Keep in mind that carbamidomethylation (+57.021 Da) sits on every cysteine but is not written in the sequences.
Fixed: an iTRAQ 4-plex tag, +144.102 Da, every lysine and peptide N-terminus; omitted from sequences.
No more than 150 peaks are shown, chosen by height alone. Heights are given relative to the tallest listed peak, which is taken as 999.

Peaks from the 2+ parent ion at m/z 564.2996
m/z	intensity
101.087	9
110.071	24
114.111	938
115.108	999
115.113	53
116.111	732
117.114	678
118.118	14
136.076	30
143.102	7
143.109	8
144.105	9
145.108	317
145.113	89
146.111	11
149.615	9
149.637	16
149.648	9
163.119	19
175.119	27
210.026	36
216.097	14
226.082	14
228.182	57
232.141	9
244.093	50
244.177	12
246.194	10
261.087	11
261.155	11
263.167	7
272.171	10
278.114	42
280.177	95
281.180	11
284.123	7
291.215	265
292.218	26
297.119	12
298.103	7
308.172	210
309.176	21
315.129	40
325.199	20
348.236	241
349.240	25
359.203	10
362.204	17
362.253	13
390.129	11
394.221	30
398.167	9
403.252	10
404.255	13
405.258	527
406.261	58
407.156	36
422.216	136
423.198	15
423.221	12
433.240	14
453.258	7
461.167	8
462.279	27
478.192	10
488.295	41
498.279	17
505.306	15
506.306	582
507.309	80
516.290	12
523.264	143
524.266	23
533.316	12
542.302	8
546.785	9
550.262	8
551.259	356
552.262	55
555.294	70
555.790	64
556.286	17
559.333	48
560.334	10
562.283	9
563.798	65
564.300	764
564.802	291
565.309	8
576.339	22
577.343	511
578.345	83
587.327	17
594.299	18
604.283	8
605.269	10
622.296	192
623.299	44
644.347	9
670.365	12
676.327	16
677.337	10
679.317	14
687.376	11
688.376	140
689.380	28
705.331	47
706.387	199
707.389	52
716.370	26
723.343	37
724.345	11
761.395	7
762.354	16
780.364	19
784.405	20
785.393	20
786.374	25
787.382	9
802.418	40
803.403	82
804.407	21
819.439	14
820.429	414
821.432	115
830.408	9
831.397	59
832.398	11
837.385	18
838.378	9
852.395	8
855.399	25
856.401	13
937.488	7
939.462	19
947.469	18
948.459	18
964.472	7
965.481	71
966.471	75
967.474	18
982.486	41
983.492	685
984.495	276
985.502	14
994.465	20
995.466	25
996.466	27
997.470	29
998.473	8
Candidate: YNEATGGK
Probability: 99%
Modified residues: only the fixed ones
Molecular formula: C43[13C]6H78N12[15N]2O16
Monoisotopic mass: 1126.5862 Da
Cleavages seen: 7 of 7
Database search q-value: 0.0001
Annotated peaks: 114.111 -> reporter ion | 115.108 -> reporter ion | 115.113 -> reporter ion | 116.111 -> reporter ion | 117.114 -> reporter ion | 118.118 -> reporter ion M+1 | 136.076 -> Imm-Y | 145.108 -> intact tag | 146.111 -> intact tag M+1 | 216.097 -> internal TGG | 226.082 -> internal NE-H2O | 244.093 -> internal NE | 280.177 -> a1 | 281.180 -> a1 M+1 | 291.215 -> y1 | 292.218 -> y1 M+1 | 297.119 -> internal NEA-H2O | 308.172 -> b1 | 309.176 -> b1 M+1 | 315.129 -> internal NEA | 348.236 -> y2 | 349.240 -> y2 M+1 | 394.221 -> a2 | 405.258 -> y3 | 406.261 -> y3 M+1 | 422.216 -> b2 | 423.221 -> b2 M+1 | 488.295 -> y4-H2O | 506.306 -> y4 | 507.309 -> y4 M+1 | 523.264 -> a3 | 524.266 -> a3 M+1 | 551.259 -> b3 | 552.262 -> b3 M+1 | 555.294 -> prec-H2O++ | 559.333 -> y5-H2O | 560.334 -> y5-H2O M+1 | 564.300 -> prec++ | 564.802 -> prec++ M+1 | 565.309 -> prec++ M+2 | 577.343 -> y5 | 578.345 -> y5 M+1 | 594.299 -> a4 | 604.283 -> b4-H2O | 605.269 -> b4-NH3 | 622.296 -> b4 | 623.299 -> b4 M+1 | 688.376 -> y6-H2O | 689.380 -> y6-H2O M+1 | 705.331 -> b5-H2O | 706.387 -> y6 | 707.389 -> y6 M+1 | 723.343 -> b5 | 724.345 -> b5 M+1 | 762.354 -> b6-H2O | 780.364 -> b6 | 802.418 -> y7-H2O | 803.403 -> y7-NH3 | 804.407 -> y7-NH3 M+1 | 820.429 -> y7 | 821.432 -> y7 M+1 | 837.385 -> b7

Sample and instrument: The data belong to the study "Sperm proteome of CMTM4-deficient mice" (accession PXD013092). Sampled organism(s): Mus musculus. Experimental condition: material: sperm; itraq mix: Cmtm4 knockout and wild type. The proteins had been digested by trypsin. Instrument of acquisition: Q Exactive.